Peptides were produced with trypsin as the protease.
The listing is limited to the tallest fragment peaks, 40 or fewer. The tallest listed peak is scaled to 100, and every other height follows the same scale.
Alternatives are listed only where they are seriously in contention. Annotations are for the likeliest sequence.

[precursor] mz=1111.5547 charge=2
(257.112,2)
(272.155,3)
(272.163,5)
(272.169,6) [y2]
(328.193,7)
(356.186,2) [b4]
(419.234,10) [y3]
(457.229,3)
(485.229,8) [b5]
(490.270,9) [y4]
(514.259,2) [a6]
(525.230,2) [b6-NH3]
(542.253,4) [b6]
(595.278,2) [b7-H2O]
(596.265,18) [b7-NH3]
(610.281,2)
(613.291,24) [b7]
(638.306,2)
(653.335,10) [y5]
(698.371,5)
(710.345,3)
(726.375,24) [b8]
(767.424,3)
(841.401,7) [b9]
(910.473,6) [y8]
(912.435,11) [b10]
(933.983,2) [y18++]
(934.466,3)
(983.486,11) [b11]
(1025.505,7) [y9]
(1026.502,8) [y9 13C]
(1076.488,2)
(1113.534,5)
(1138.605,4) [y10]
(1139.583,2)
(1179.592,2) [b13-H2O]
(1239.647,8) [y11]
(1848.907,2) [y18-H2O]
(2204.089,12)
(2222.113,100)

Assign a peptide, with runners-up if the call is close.
  AANVEGAIDAATIDGSLYAFPR - 99%